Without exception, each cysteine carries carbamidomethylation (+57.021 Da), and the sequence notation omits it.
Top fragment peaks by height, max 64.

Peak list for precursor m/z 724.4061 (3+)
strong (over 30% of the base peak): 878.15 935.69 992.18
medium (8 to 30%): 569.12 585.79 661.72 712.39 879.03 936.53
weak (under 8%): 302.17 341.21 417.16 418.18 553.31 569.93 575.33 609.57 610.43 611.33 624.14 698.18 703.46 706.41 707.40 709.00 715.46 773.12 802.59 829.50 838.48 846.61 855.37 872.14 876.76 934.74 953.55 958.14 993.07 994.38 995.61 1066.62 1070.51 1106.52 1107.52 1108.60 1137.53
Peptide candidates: {"GMLDPLEVHLLDFPNIVIK[Label:13C(6)15N(2)]": "99%"}
Formula: C95[13C]6H163N21[15N]2O27S; Monoisotopic mass: 2170.1951 Da; Precursor mass error: +0.6 ppm; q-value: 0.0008; Source protein: Pre-mRNA-processing-splicing factor 8 (PRPF8, Q6P2Q9); Residues: 1867-1885; Precursor neutral mass: 2170.196 Da; Order taken from the database: G1-M2, E7-V8, H9-L10, F13-N15, I16-K19
Identified fragments: 302.17 is b3; 417.16 is b4; 418.18 is b4 13C; 585.79 is y15^3; 661.72 is y17^3; 773.12 is y13^2; 829.50 is y14^2; 838.48 is y7; 846.61 is b15^2; 855.37 is b8; 878.15 is y15^2; 935.69 is y16^2; 953.55 is y8; 992.18 is y17^2; 1066.62 is y9

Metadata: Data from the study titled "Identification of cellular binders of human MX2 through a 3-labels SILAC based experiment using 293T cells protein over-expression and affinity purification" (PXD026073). This one is from Homo sapiens. SILAC-labelled 293T cells transfected with tagged constructs; streptavidin affinity purification; pooled samples on SDS-PAGE, in-gel trypsin digestion; nanoLC C18 reversed phase, Orbitrap Velos Pro, data-dependent Top20 CID. Conditions of this sample: strain: 293T; material: cell lysate; extract: streptavidin affinity purification. The proteins had been digested by trypsin. Measured on LTQ Orbitrap Velos. Low-resolution MS/MS; allow 0.5 m/z on fragment masses.